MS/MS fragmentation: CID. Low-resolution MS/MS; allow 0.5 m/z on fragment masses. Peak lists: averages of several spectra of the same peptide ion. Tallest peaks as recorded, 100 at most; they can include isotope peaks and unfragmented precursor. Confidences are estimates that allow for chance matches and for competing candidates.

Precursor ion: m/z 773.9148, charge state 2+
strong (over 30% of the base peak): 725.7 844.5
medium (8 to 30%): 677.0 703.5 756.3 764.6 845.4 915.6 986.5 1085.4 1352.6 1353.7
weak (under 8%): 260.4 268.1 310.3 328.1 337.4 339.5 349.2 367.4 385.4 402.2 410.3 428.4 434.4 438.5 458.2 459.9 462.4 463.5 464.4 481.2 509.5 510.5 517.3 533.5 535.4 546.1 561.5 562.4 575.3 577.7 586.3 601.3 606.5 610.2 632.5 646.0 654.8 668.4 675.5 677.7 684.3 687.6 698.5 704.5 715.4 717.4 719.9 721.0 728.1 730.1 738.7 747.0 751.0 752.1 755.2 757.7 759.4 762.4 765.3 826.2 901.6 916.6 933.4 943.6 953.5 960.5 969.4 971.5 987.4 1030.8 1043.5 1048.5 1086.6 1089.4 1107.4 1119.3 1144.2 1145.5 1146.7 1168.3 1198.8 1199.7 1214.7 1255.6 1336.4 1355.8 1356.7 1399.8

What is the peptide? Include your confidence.
1. PPPGIVAAPTEDNLR (99%)

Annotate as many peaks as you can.
y_14++	725.7
y_7	844.5
y_9	986.5
y_10	1085.4
y_8	915.6
y_13	1352.6
y_7 M+1	845.4
y_13 M+1	1353.7
y_13++	677.0
b_8	703.5
precursor-H2O++	764.6
y_10 M+1	1086.6
b_5	462.4
b_6	561.5
y_9 M+1	987.4
y_3	402.2
y_8 M+1	916.6
y_4	517.3
b_12	1145.5
b_7	632.5
a_5	434.4
a_6	533.5
b_12 M+1	1146.7
y_12	1255.6
b_8 M+1	704.5
b_5 M+1	463.5
b_6 M+1	562.4

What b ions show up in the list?
b5, b6, b7, b8 and b12.

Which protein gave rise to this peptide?
Ubiquitin-conjugating enzyme E2 13 (ubc13, O13685), residues 18 to 32.

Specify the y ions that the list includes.
y3, y4, y7, y8, y9, y10, y12, y13 and y14.

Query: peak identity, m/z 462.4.
The annotation at m/z 462.4 is b_5, which stands for the first 5 residues (PPPGI), charge 1+.